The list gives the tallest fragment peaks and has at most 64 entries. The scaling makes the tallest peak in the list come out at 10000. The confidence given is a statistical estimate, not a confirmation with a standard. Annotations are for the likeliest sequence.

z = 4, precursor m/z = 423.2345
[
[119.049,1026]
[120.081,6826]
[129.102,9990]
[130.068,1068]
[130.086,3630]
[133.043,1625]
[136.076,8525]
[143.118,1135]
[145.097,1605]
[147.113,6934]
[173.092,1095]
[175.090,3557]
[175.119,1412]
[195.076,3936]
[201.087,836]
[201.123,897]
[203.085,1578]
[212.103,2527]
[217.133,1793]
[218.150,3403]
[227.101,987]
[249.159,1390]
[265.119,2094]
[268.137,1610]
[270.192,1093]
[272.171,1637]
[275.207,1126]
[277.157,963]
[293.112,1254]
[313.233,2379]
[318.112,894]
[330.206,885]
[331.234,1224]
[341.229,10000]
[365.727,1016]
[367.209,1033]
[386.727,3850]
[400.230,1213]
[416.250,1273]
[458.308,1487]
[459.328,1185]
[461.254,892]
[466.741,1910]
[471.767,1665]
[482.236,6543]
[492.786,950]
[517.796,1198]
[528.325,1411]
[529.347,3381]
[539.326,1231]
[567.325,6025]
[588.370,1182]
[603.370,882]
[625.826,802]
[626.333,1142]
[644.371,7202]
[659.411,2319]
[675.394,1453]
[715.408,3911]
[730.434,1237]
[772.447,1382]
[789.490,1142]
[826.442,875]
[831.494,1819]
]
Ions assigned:
147.11	y1 +K
275.21	y2 +K
459.33	y4 +AL
588.37	y5 +E
659.41	y6 +A
330.21	y6^2+
365.73	y7^2+ +A
831.49	y8 +T
416.25	y8^2+
270.19	b2 +RL
341.23	b3 +A
567.33	b5 +PE
129.10	y1-H2O
130.09	y1-NH3
471.77	y9-H2O^2+
313.23	a3
539.33	a5
136.08	Imm-Y
Plausible peptides:
  RLAPEYETAAEALKK	99%
PTMs: none
Chemical formula: C75H124N20O24
Precursor mass error: -0.5 ppm
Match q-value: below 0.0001
Protein's organism: Nematostella vectensis
Residues the ladder does not order: R1-L2, P4-E5, Y6-E7, A12-L13

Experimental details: The sample comes from Nematostella vectensis. The sample was digested using trypsin. For these measurements the instrument was Q Exactive and fragmentation was done by HCD.